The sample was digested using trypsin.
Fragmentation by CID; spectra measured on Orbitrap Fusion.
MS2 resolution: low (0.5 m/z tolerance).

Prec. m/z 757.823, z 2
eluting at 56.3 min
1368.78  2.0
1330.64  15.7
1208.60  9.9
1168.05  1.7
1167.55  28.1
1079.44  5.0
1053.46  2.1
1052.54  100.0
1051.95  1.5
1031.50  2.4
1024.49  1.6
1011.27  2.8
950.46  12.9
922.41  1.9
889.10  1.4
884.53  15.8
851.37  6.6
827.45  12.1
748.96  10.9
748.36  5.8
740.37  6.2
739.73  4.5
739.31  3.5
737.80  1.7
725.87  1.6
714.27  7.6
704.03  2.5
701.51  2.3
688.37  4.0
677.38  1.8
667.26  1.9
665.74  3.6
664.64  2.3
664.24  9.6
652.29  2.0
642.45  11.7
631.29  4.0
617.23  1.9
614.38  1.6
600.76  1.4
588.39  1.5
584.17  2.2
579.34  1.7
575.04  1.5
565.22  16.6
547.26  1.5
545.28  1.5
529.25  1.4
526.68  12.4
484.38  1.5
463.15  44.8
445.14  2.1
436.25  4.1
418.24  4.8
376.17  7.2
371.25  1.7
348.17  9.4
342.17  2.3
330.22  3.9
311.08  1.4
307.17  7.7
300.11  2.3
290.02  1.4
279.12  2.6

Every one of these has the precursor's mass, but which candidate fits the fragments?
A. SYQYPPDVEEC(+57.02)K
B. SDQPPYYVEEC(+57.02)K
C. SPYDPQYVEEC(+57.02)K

Answer C: SPYDPQYVEEC(+57.02)K.

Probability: 0.99
What each peak is:
y2 307.17
b3-H2O 330.22
b3 348.17
y3-H2O 418.24
y3 436.25
b4-H2O 445.14
b4 463.15
y8++ 526.68
y4 565.22
y5 664.24
y10++ 665.74
b6 688.37
y11++ 714.27
precursor-H2O++ 748.96
y6 827.45
b7 851.37
b8 950.46
y8 1052.54
y8 M+1 1053.46
b9 1079.44
y9 1167.55
b10 1208.60
y10 1330.64